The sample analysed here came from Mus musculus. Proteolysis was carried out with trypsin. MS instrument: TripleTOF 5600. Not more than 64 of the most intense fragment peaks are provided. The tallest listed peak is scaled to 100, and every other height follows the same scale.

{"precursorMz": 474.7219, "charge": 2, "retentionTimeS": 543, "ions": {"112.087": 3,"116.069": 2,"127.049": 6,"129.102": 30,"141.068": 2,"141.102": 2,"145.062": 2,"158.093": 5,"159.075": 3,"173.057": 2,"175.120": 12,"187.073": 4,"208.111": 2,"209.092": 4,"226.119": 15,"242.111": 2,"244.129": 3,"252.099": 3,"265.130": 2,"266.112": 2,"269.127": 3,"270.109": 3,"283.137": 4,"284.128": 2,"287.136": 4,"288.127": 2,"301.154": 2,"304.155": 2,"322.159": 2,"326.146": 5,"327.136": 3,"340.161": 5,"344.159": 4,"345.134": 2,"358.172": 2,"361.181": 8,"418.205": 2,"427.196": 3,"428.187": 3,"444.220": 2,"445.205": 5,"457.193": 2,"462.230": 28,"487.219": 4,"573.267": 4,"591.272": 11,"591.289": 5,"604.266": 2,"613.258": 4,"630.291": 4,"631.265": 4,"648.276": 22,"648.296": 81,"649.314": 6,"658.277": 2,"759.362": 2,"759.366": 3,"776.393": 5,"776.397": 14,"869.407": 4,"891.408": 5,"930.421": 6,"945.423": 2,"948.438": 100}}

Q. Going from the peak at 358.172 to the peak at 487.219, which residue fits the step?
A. Delta = 129.047; match: glutamate (E) (residue mass 129.043).

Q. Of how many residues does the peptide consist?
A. 9 residues long.

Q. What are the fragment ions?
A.
mz,ion
175.12,y(1)
361.18,y(3)
462.23,y(4)
591.27,y(5)
648.30,y(6)
776.39,y(7)
891.41,y(8)
173.06,b(2)
301.15,b(3)
358.17,b(4)
487.22,b(5)
158.09,y(1)-NH3
287.14,y(2)-NH3
344.16,y(3)-NH3
444.22,y(4)-H2O
445.21,y(4)-NH3
573.27,y(5)-H2O
630.29,y(6)-H2O
631.27,y(6)-NH3
759.36,y(7)-NH3
283.14,b(3)-H2O
284.13,b(3)-NH3
340.16,b(4)-H2O
145.06,a(2)
948.44,p
187.07,GE internal
244.13,DK internal
112.09,imm. R-NH3

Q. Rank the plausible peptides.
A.
* GDKGETGER, 99%